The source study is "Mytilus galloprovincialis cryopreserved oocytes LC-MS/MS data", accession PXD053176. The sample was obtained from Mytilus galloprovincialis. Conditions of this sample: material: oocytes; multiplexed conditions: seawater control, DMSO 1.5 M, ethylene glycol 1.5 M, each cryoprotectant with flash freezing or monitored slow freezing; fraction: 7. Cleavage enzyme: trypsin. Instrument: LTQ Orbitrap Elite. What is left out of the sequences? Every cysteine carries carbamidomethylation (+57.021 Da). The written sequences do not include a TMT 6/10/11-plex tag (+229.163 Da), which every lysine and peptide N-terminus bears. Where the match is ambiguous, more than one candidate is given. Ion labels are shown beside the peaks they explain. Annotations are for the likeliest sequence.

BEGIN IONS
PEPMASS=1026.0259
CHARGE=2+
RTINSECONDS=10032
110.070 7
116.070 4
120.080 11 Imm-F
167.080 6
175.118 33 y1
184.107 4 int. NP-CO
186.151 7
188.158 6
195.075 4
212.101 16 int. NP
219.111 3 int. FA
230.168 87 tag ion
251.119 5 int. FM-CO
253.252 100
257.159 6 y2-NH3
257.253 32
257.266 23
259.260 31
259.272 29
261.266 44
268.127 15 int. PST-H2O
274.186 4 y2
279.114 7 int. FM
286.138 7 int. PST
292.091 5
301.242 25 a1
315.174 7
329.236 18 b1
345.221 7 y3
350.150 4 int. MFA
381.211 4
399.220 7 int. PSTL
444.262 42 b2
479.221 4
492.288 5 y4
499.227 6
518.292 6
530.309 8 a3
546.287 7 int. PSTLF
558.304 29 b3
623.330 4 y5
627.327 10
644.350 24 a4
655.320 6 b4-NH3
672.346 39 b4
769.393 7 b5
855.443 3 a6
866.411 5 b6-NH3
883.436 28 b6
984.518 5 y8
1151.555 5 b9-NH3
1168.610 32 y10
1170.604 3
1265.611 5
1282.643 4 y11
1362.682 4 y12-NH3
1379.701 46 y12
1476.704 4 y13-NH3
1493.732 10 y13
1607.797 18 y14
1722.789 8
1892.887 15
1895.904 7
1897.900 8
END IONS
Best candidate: VDNNPNPSTLFMFAVR
Match probability: 99%
PTMs: only the fixed ones | Chemical formula: C89[13C]4H144N23[15N]O26S | Error: -6.6 ppm | Explained intensity: 61% | Cleavages seen: 12 of 15 | From protein: Clathrin heavy chain (MGAL_10B026917, A0A8B6GYC9) | Position in protein: 212-227 | Protein's organism: Mytilus galloprovincialis | Observed mass: 2050.037 Da